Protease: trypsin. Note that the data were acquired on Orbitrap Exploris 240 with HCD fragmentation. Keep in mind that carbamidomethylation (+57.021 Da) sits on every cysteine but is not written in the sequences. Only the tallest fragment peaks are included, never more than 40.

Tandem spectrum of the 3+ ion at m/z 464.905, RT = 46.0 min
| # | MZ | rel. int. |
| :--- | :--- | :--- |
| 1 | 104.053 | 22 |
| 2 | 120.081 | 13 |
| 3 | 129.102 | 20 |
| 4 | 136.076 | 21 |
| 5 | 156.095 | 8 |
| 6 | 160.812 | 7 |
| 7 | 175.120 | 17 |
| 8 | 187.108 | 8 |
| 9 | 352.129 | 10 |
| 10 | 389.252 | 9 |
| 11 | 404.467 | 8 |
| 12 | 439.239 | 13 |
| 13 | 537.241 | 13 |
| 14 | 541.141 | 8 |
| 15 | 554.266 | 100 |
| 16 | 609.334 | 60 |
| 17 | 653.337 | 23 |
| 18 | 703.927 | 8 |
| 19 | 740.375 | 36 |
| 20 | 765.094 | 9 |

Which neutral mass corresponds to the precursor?
1391.693 Da, which is the difference m/z − 1.00728 multiplied by 3.

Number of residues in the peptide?
It contains 12 residues.

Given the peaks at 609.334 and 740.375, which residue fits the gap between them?
Delta = 131.041; match: methionine (M) (residue mass 131.040).

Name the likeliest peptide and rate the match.
RGPQDVMGYITR (confident)

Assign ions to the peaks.
175.120 (y(1)), 389.252 (y(3)), 609.334 (y(5)), 740.375 (y(6)), 156.095 (b(3)^2), 439.239 (b(4)), 554.266 (b(5)), 653.337 (b(6)), 537.241 (b(5)-NH3), 104.053 (immonium M), 136.076 (immonium Y)

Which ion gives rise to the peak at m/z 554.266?
The ion observed at m/z 554.266 is b(5). It represents the first 5 residues (RGPQD), charge 1+.

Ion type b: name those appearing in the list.
b3, b4, b5 and b6.

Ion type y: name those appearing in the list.
y1, y3, y5 and y6.

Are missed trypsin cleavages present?
1 in total, after R1.